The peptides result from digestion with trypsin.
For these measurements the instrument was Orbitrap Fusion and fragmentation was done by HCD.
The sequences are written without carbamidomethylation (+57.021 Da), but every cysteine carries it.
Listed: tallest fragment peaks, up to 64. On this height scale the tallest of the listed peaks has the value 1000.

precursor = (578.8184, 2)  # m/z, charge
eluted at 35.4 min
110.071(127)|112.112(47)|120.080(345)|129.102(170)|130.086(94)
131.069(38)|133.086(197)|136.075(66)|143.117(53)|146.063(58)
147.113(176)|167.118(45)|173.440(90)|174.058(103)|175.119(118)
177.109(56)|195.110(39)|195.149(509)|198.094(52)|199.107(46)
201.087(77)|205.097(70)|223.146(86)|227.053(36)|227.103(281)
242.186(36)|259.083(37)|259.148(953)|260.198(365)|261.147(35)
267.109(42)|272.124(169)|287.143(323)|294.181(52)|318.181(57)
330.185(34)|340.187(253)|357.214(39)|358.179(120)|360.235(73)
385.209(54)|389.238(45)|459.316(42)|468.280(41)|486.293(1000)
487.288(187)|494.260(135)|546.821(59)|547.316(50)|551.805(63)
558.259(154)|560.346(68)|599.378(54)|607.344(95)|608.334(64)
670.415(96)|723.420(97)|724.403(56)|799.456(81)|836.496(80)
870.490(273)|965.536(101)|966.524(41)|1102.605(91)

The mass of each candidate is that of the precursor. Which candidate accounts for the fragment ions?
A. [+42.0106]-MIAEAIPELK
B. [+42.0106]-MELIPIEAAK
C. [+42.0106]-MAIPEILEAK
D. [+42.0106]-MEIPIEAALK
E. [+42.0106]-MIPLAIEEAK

[+42.0106]-MIAEAIPELK, labeled A. Matched b and y ions stand at 12 for A, 2 for B, 4 for C, 3 for D and 4 for E.

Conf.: 90%
Ions assigned: y1-H2O+ (129.10), y1-NH3+ (130.09), a1+ (146.06), y1+ (147.11), b1+ (174.06), internal PE-CO (199.11), internal AE (201.09), internal PE (227.10), y2-H2O+ (242.19), a2+ (259.15), y2+ (260.20), internal AEA (272.12), b2+ (287.14), a3+ (330.19), internal IPE (340.19), b3+ (358.18), internal IAEA (385.21), y3+ (389.24), y4-H2O+ (468.28), y4+ (486.29), b5+ (558.26), y5+ (599.38), y6+ (670.42), y7+ (799.46), y8+ (870.49)